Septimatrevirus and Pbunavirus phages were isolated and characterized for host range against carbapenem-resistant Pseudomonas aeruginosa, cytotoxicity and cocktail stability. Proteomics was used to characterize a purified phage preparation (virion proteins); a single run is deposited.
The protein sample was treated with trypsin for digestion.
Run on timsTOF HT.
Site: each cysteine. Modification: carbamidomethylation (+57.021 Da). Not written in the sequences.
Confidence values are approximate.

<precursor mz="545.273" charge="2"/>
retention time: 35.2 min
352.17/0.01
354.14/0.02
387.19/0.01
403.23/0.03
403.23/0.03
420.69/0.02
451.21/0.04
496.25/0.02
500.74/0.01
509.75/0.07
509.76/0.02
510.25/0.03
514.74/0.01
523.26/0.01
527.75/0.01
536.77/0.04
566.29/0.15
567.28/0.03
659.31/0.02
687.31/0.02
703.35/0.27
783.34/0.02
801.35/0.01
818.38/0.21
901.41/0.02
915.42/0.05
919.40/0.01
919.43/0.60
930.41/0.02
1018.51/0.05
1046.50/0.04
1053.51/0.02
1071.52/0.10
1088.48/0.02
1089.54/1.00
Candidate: AVTDHYLDR - 0.99
Mods: none
Formula: C47H72N14O16
Calculated mass: 1088.5251 Da
Intensity explained: 84%
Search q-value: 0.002
Precursor neutral mass: 1088.531 Da
Identified fragments: p (1089.54), y7 (919.43), y5 (703.35), y6 (818.38), y4 (566.29), y8²⁺ (509.75), y8 (1018.51), b8 (915.42), y7-H2O²⁺ (451.21), y3 (403.23), internal TDH (354.14), y7-H2O (901.41), b6 (687.31), a6 (659.31), y6-NH3 (801.35), b4 (387.19), y8-H2O²⁺ (500.74)